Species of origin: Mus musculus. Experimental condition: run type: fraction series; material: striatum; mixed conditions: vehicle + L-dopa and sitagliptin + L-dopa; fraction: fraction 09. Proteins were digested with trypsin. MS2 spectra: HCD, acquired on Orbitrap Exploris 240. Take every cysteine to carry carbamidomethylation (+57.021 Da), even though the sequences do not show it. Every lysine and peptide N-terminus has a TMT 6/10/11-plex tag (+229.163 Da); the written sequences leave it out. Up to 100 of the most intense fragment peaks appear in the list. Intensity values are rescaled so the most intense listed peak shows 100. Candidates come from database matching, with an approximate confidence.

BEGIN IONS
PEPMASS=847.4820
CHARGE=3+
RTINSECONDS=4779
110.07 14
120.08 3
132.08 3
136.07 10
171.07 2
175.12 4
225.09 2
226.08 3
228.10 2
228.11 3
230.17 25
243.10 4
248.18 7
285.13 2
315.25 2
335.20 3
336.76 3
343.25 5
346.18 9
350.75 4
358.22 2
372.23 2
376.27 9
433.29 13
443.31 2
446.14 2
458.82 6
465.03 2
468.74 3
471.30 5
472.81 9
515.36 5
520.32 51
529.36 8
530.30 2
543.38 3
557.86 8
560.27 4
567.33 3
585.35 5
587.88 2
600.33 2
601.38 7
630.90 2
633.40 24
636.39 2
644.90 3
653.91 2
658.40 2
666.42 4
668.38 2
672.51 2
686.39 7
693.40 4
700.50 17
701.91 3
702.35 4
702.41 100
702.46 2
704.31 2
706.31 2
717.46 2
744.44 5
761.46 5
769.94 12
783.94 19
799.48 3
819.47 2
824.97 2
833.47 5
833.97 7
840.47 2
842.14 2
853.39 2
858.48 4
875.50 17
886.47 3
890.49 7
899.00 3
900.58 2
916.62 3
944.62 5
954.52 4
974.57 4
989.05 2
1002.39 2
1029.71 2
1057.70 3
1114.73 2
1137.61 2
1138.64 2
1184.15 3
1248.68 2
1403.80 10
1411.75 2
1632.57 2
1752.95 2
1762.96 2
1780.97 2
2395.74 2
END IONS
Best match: LKPFLGSSDYVNQISGK, confident
Modifications: only the fixed ones
Calculated monoisotopic mass: 2539.4619 Da
Bonds covered: 15 of 16
Protein: Oxysterol-binding protein-related protein 8 (Osbpl8, B9EJ86)
Species: Mus musculus
Residues whose order the peaks leave open: P3-F4
Assignments:
376.27	y1
433.29	y2
520.32	y3
633.40	y4
761.46	y5
875.50	y6
974.57	y7
343.25	b1
700.50	b2
350.75	b2++
944.62	b4
472.81	b4++
1057.70	b5
529.36	b5++
557.86	b6++
601.38	b7++
644.90	b8++
1403.80	b9
702.41	b9++
783.94	b10++
833.47	b11++
890.49	b12++
954.52	b13++
744.44	y5-NH3
372.23	y5-H2O++
858.48	y6-NH3
693.40	b9-H2O++
824.97	b11-NH3++
1762.96	b12-NH3
315.25	a1
672.51	a2
916.62	a4
1029.71	a5
243.10	NQ internal
120.08	F immonium
136.07	Y immonium
230.17	whole tag
833.97	b11++ iso1